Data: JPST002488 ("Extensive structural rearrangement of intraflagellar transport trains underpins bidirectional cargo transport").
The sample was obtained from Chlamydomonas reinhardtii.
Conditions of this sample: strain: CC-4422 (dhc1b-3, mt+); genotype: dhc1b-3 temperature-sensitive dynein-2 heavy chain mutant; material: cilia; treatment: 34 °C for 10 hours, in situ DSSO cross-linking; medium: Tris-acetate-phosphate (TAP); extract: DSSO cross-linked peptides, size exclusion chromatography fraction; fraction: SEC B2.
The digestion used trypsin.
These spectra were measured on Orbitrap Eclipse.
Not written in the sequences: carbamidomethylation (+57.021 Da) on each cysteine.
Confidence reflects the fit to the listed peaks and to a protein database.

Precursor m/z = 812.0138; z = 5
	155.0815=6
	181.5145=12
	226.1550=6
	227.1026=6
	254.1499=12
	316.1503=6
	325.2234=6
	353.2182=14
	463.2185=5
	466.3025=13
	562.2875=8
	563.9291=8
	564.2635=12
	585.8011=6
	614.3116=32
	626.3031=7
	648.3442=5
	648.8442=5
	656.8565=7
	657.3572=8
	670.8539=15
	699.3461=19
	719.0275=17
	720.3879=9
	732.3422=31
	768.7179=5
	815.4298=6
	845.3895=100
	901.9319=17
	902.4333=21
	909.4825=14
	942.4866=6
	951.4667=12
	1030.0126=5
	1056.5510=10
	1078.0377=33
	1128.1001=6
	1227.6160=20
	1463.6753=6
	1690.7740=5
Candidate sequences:
#1 FLSHDVPLFNGIVSDLFPGVVLPEPDYGHLM(ox)EAMKR - 50%
#2 FLSHDVPLFNGIVSDLFPGVVLPEPDYGHLMEAM(ox)KR - 40%
Localization is not certain.
Protein's organism: Chlamydomonas reinhardtii
Annotation (best match): 155.0815 = internal PG | 227.1026 = internal PE | 254.1499 = internal PGV | 316.1503 = internal SDL | 353.2182 = internal PGVV | 463.2185 = internal SDLF | 466.3025 = internal PGVVL | 563.9291 = y14(3+) | 564.2635 = y14(3+) isotope | 585.8011 = b10(2+) | 614.3116 = b11(2+) | 626.3031 = y10(2+) | 670.8539 = b12(2+) | 699.3461 = b6 | 719.0275 = y19(3+) | 720.3879 = b13(2+) | 732.3422 = y12(2+) | 845.3895 = y14(2+) | 901.9319 = y15(2+) | 902.4333 = y15(2+) isotope | 909.4825 = b8 | 942.4866 = b17-H2O(2+) | 951.4667 = y16(2+) | 1056.5510 = b9 | 1078.0377 = y19(2+) | 1227.6160 = b11 | 1463.6753 = y12